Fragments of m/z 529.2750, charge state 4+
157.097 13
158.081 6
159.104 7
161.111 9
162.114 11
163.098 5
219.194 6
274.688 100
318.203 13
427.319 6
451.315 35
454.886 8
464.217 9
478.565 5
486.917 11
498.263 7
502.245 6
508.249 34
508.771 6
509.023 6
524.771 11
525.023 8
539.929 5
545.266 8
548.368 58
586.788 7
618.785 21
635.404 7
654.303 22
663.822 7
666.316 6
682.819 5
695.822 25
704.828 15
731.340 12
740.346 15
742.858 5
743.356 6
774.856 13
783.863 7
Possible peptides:
- [iTRAQ8plex]-TGM[Oxidation]NVHEM[Oxidation]ATASPK[iTRAQ8plex], near certain, 99%
Calculated monoisotopic mass: 2113.0757 Da | Precursor mass error: -2.3 ppm | Bonds covered: 7 of 13 | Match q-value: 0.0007 | Source protein: Uncharacterized protein (PTTT1_LOCUS31293, A0A8J9T8V0) | Position in protein: 57-70 | Organism: Phaeodactylum tricornutum | Measured neutral mass: 2113.071 Da | Order not shown by the fragments: T1-E7
Fragment matches: y1 451.315; y2 548.368; y2 2+ 274.688; y3 635.404; y3 2+ 318.203; b7 2+ 545.266; b8 2+ 618.785; b9 2+ 654.303; b10 2+ 704.828; b11 2+ 740.346; b12 2+ 783.863; b10-H2O 2+ 695.822; b11-H2O 2+ 731.340; b12-H2O 2+ 774.856; parent-H2O 4+ 524.771; parent-NH3 4+ 525.023

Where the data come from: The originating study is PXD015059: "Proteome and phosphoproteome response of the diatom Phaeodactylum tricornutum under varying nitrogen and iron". Species: Phaeodactylum tricornutum. The sample: material: cells. The proteins had been digested by trypsin. The instrument in this experiment was LTQ Orbitrap Velos.